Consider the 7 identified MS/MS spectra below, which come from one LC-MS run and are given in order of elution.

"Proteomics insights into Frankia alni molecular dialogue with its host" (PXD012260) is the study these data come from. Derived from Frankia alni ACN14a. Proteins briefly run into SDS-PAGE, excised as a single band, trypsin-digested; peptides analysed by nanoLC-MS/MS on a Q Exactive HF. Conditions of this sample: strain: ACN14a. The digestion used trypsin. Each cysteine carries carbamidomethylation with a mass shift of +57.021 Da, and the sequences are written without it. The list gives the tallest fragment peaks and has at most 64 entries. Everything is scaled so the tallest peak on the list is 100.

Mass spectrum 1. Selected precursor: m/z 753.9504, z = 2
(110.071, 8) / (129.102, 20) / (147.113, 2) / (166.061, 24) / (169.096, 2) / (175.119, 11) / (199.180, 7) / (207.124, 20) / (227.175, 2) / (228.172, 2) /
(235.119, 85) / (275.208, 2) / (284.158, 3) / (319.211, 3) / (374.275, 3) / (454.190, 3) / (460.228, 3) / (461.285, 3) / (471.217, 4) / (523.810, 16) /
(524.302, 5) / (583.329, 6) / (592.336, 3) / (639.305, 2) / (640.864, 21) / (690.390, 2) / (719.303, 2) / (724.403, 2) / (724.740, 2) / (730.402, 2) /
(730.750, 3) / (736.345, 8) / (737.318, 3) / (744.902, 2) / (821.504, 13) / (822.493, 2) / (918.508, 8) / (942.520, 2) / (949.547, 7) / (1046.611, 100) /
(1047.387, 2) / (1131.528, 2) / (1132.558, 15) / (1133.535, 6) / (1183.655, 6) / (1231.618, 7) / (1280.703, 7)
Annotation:
147.113 → y1
821.504 → y7
949.547 → y9
1046.611 → y10
523.810 → y10^2
1183.655 → y11
592.336 → y11^2
1280.703 → y12
640.864 → y12^2
227.175 → b2
461.285 → b4
129.102 → y1-18
199.180 → a2
169.096 → AP internal
207.124 → PH-28 internal
235.119 → PH internal
460.228 → PHPGA internal
110.071 → immonium H
Proposed sequence: LIPHPGAPPRPVQK (0.90)
Elemental formula: C70H115N21O16 | Share of listed intensity explained: 70% | Bond coverage: 6 of 13 | Taxon: Frankia alni | Stretches of unproven order: G6-A7, P8-Q13

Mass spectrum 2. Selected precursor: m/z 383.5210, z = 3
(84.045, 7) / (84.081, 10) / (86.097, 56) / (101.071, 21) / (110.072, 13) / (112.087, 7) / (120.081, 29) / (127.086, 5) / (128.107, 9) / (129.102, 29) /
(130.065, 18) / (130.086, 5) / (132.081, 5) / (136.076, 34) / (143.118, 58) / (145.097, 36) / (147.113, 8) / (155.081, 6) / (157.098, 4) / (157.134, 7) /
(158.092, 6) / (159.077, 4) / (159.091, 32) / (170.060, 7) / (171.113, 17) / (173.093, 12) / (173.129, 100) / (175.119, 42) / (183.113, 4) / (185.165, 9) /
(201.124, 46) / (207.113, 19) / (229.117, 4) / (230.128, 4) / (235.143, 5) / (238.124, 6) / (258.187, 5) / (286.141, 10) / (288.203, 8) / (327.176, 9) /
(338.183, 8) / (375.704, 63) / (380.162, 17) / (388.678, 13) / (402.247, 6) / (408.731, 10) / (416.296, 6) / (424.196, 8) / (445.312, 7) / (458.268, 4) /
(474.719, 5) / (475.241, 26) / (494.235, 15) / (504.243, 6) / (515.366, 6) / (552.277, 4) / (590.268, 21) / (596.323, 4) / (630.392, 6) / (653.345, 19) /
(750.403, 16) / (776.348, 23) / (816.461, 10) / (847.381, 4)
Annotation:
175.119 → y1
338.183 → y2
475.241 → y3
238.124 → y3^2
590.268 → y4
776.348 → y5
388.678 → y5^2
847.381 → y6
424.196 → y6^2
474.719 → y7^2
201.124 → b2
158.092 → y1-17
380.162 → y5-17^2
183.113 → b2-18
173.129 → a2
145.097 → TA-28 internal
155.081 → TA-18 internal
173.093 → TA internal
110.072 → immonium H
112.087 → immonium R-17
136.076 → immonium Y
159.091 → immonium W
Proposed sequence: TVTAWDHYR (0.99)
Elemental formula: C52H73N15O15 | Share of listed intensity explained: 46% | Bond coverage: 7 of 8 | Taxon: Frankia alni | Stretches of unproven order: T1-V2
Likely co-fragmented peptide: GLDIPGGHVQR, 3+, precursor 383.54. Ions: b2 171.113, b3 286.141, y3 402.247, y5 596.323, y6 653.345, y7 750.403

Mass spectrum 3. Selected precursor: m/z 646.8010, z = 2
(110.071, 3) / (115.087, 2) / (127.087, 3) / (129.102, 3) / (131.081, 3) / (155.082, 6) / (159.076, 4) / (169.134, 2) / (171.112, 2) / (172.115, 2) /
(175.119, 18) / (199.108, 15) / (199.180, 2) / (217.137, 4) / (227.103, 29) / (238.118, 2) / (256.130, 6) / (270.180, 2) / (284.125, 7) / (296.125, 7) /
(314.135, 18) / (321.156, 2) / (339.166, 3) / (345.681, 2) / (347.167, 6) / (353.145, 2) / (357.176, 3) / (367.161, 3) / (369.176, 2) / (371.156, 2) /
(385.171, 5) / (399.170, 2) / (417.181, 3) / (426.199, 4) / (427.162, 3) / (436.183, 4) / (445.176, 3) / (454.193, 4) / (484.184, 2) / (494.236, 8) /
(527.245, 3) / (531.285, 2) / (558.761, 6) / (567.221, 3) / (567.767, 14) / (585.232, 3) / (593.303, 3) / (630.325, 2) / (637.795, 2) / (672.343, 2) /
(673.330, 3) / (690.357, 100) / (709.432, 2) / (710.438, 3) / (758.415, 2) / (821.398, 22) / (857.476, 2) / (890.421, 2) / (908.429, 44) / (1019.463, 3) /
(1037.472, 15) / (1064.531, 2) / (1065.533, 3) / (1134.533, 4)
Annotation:
175.119 → y1
347.167 → y3
494.236 → y4
593.303 → y5
690.357 → y6
345.681 → y6^2
821.398 → y7
908.429 → y8
1037.472 → y9
1134.533 → y10
567.767 → y10^2
159.076 → b2
256.130 → b3
385.171 → b4
672.343 → y6-18
673.330 → y6-17
890.421 → y8-18
1019.463 → y9-18
558.761 → y10-18^2
238.118 → b3-18
367.161 → b4-18
454.193 → b5-18
585.232 → b6-18
131.081 → a2
357.176 → a4
637.795 → prec-18^2
127.087 → GP-28 internal
155.082 → GP internal
199.108 → PE-28 internal
227.103 → PE internal
284.125 → GPE internal
296.125 → PES-18 internal
314.135 → PES internal
371.156 → GPES internal
445.176 → PESM internal
Proposed sequence: TGPESMPVFGDR (0.99)
Elemental formula: C55H85N15O19S | Share of listed intensity explained: 84% | Bond coverage: 9 of 11 | Taxon: Frankia alni | Stretches of unproven order: T1-G2, G10-D11

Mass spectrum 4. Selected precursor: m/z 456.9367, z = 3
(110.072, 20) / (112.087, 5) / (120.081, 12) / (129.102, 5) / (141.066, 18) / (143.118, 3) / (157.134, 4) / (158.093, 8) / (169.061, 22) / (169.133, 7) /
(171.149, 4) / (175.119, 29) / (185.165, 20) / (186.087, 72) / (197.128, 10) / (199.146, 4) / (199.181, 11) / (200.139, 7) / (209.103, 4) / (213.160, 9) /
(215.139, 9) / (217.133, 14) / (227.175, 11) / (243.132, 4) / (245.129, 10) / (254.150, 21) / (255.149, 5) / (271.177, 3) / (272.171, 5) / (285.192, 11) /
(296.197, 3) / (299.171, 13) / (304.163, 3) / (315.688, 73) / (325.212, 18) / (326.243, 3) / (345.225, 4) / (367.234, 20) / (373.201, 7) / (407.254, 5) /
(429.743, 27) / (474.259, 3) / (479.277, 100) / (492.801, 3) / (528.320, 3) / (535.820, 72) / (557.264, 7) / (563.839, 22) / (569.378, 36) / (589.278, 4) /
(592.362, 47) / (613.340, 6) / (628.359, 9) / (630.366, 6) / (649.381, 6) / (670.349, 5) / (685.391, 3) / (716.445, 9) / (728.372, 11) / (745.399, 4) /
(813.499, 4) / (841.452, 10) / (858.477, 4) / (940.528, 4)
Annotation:
175.119 → y1
304.163 → y2
630.366 → y5
315.688 → y5^2
745.399 → y6
373.201 → y6^2
858.477 → y7
429.743 → y7^2
479.277 → y8^2
535.820 → y9^2
592.362 → y10^2
649.381 → y11^2
186.087 → b2
299.171 → b3
613.340 → y5-17
728.372 → y6-17
841.452 → y7-17
940.528 → y8-17
169.061 → b2-17
158.093 → a2
271.177 → a3
185.165 → LV-28 internal
199.181 → LL-28 internal
213.160 → LV internal
227.175 → LL internal
326.243 → LLV internal
112.087 → immonium R-17
Proposed sequence: ANLLVLDGLRER (0.99)
Elemental formula: C59H105N19O18 | Share of listed intensity explained: 64% | Bond coverage: 9 of 11 | Taxon: Frankia alni | Stretches of unproven order: G8-R10

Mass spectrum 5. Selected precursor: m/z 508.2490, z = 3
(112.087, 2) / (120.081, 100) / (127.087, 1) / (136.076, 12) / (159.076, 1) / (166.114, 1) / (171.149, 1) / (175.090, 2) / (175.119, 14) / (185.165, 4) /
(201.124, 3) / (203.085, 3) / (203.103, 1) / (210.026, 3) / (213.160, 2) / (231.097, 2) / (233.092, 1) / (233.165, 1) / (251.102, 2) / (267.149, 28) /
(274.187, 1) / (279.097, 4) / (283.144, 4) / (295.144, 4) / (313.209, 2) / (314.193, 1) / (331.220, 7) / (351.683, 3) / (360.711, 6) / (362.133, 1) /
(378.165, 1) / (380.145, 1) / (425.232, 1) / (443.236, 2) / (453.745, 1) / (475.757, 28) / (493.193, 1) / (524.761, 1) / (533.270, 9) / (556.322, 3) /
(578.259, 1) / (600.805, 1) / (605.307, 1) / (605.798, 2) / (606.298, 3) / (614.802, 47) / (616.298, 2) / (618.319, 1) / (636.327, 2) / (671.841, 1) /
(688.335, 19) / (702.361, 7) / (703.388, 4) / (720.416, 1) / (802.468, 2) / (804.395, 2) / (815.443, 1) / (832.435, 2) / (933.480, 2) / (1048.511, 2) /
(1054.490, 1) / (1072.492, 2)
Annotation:
175.119 → y1
331.220 → y2
166.114 → y2^2
720.416 → y5
360.711 → y5^2
425.232 → y6^2
475.757 → y7^2
533.270 → y8^2
614.802 → y9^2
688.335 → y10^2
295.144 → b2
313.209 → y2-18
314.193 → y2-17
443.236 → y3-17
556.322 → y4-17
703.388 → y5-17
832.435 → y6-17
933.480 → y7-17
1048.511 → y8-17
524.761 → y8-17^2
605.798 → y9-18^2
267.149 → a2
203.103 → TE-28 internal
231.097 → TE internal
251.102 → YD-28 internal
279.097 → YD internal
362.133 → YDT-18 internal
378.165 → TEF internal
380.145 → YDT internal
493.193 → DTEF internal
112.087 → immonium R-17
120.081 → immonium F
136.076 → immonium Y
606.298 → y9-18^2+i
Proposed sequence: FFYDTEFIERR (0.99)
Elemental formula: C72H99N17O20 | Share of listed intensity explained: 85% | Bond coverage: 8 of 10 | Taxon: Frankia alni | Stretches of unproven order: F7-E9

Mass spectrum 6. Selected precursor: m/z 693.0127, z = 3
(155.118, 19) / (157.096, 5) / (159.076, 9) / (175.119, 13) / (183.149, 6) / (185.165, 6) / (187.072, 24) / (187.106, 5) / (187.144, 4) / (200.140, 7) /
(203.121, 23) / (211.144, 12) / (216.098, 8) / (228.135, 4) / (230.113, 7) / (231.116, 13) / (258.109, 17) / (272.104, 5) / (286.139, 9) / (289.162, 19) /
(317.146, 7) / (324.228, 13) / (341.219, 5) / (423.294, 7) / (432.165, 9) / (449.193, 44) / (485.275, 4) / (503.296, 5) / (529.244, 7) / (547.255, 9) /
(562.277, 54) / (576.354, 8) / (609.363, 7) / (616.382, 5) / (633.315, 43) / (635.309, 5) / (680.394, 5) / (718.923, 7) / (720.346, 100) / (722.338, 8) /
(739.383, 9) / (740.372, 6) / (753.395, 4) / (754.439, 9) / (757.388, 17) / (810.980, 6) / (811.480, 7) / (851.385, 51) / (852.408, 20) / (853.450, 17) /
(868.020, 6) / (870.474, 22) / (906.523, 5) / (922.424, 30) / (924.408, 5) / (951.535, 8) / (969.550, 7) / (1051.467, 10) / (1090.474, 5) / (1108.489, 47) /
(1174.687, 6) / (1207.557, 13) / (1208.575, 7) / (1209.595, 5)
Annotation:
175.119 → y1
289.162 → y3
449.193 → y4
562.277 → y5
633.315 → y6
720.346 → y7
851.385 → y8
922.424 → y9
1051.467 → y10
1108.489 → y11
1207.557 → y12
231.116 → b2
547.255 → b5
757.388 → b7
870.474 → b8
969.550 → b9
432.165 → y4-17
1090.474 → y11-18
529.244 → b5-18
739.383 → b7-18
740.372 → b7-17
853.450 → b8-17
951.535 → b9-18
203.121 → a2
157.096 → VG internal
159.076 → SA internal
183.149 → PL-28 internal
187.072 → GE internal
211.144 → PL internal
216.098 → TN internal
258.109 → GEA internal
286.139 → VGE internal
317.146 → TNT internal
324.228 → PLL internal
423.294 → PLLV internal
609.363 → PLLVGE internal
Proposed sequence: VMTNTPLLVGEAMSAICGGR (0.99)
Elemental formula: C86H149N25O28S3 | Share of listed intensity explained: 79% | Bond coverage: 14 of 19 | Taxon: Frankia alni | Stretches of unproven order: V1-M2, T3-T5, P6-L7

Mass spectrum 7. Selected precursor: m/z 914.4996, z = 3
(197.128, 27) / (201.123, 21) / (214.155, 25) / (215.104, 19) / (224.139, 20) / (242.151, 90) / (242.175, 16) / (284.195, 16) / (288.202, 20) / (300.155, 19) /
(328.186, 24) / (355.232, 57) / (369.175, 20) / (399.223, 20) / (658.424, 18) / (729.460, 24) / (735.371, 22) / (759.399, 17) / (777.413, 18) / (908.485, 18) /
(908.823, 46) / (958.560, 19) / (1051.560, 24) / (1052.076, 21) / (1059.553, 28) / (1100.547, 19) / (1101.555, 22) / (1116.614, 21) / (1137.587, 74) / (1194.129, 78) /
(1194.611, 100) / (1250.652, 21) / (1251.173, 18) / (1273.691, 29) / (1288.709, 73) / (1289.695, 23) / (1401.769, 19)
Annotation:
288.202 → y2
658.424 → y6
729.460 → y7
1116.614 → y10
1288.709 → y12
1401.769 → y13
1051.560 → y19^2
1137.587 → y21^2
1194.129 → y22^2
1250.652 → y23^2
242.151 → b2
355.232 → b3
1100.547 → y20-17^2
224.139 → b2-18
1194.611 → b11-18
214.155 → a2
908.485 → prec-18^3
908.823 → prec-17^3
284.195 → ILG internal
399.223 → ILGD internal
Proposed sequence: QLILGDNLDTEKITASYHAGVLTLR (0.90)
Elemental formula: C121H201N33O39 | Share of listed intensity explained: 68% | Bond coverage: 10 of 24 | Taxon: Frankia alni | Stretches of unproven order: Q1-L2, G5-D6, N7-K12, T14-A15, S16-H18, G20-T23, L24-R25